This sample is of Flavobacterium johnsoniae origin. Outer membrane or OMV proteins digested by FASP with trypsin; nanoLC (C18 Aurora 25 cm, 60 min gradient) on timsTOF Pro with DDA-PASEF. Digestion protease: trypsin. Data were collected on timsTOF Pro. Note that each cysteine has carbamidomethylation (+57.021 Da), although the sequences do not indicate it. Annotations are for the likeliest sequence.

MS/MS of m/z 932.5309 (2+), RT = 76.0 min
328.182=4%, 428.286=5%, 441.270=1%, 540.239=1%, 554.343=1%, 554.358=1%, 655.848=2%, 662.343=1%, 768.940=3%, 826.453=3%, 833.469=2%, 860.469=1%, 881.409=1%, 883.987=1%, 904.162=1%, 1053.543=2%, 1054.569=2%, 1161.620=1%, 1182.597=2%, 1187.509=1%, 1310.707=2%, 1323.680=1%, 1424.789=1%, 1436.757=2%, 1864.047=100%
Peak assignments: 428.286 = y4; 833.469 = y7; 1053.543 = y9; 1182.597 = y10; 1310.707 = y11; 655.848 = y11^2; 768.940 = y13^2; 826.453 = y14^2; 328.182 = b3; 441.270 = b4; 554.358 = b5; 1323.680 = b11; 662.343 = b11^2; 1436.757 = b12; 1864.047 = prec
Best match: VIDIIKEYGEYIPLAK
Estimated probability: 99%
Chemical formula: C89H142N18O25; Cleavages seen: 9 of 15; Order taken from the database: V1-I2, Y8-G9, E10-Y11, P13-K16